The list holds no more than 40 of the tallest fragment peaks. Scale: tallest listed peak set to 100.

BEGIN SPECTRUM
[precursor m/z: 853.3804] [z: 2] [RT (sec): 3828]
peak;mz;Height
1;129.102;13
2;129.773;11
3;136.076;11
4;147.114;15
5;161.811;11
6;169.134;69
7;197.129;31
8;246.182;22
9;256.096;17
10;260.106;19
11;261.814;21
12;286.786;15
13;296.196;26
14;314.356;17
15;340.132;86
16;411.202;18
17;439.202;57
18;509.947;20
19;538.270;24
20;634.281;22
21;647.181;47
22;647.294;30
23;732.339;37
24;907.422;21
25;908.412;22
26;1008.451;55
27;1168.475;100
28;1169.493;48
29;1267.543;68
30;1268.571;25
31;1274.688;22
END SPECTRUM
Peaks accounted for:
  147.114 y1
  246.182 y2
  1008.451 y9
  1168.475 y10
  1267.543 y11
  634.281 y11++
  732.339 y13++
  340.132 b3
  439.202 b4
  538.270 b5
  129.102 y1-H2O
  169.134 int. VP-CO
  197.129 int. VP
  260.106 int. VC[Carbamidomethyl]
  296.196 int. VPV
Candidates, best first:
1) C[Pyro-carbamidomethyl]VPVVC[Carbamidomethyl]DSSQESEVK (prob. 75%)
2) other (prob. 25%)
Precursor neutral mass: 1704.746 Da

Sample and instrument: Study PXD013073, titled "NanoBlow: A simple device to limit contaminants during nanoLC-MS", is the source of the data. Sample source (organism): Mus musculus. Proteolysis was carried out with trypsin. MS/MS on Q Exactive, fragmentation by HCD.